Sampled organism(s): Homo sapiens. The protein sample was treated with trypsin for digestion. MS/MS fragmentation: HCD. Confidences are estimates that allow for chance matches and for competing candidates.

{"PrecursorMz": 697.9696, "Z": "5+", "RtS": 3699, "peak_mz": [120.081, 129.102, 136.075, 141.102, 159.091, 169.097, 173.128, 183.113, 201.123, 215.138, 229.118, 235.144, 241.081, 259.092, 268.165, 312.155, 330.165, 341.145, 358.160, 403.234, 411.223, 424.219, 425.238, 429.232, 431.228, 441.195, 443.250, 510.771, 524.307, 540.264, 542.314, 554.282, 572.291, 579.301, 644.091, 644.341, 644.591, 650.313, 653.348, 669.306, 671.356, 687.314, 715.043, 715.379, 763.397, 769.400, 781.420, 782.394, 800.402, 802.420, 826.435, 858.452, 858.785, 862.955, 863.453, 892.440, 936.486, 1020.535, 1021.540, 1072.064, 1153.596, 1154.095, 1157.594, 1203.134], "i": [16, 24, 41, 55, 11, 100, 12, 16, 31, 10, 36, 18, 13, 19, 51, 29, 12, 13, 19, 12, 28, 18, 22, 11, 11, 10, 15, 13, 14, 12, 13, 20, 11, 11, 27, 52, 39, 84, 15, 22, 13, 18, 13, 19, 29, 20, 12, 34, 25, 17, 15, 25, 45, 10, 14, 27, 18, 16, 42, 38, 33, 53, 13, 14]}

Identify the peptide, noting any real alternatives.
IDLTVEELPAVYTGLFYKLYHKELPENYK
ID confidence: confident

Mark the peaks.
424.22: y3 +NYK; 650.31: y5 +PE; 763.40: y6 +L; 892.44: y7 +E; 1020.54: y8 +K; 510.77: y8²⁺; 1157.59: y9 +H; 579.30: y9²⁺; 781.42: y12²⁺ +KLY; 862.96: y13²⁺ +Y; 936.49: y14²⁺ +F; 1021.54: y16²⁺ +GL; 1072.06: y17²⁺ +T; 715.04: y17³⁺; 1153.60: y18²⁺ +Y; 769.40: y18³⁺; 1203.13: y19²⁺ +V; 802.42: y19³⁺; 858.45: y21³⁺ +PA; 229.12: b2 +ID; 443.25: b4 +LT; 542.31: b5 +V; 671.36: b6 +E; 800.40: b7 +E; 129.10: y1-H2O; 425.24: b4-H2O; 524.31: b5-H2O; 653.35: b6-H2O; 782.39: b7-H2O; 201.12: a2; 141.10: PA-CO internal; 169.10: PA internal; 215.14: LT internal; 241.08: EE-H2O internal; 259.09: EE internal; 268.17: PAV internal; 312.16: DLT-H2O internal; 330.17: DLT internal; 341.15: PEN internal; 358.16: VEE internal; 411.22: ELPA internal; 429.23: DLTV internal; 431.23: PAVY internal; 120.08: immonium F; 136.08: immonium Y; 715.38: y17³⁺ iso1; 858.79: y21³⁺ iso1; 863.45: y13²⁺ iso1; 1154.10: y18²⁺ iso1

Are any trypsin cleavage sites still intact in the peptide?
2 left uncut: after K18 and K22.

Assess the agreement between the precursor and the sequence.
We calculate m/z 697.9707, so the error is -1.5 ppm.

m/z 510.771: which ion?
m/z: 510.771 | Ion: y8²⁺ | Description: the last 8 residues (KELPENYK), charge 2+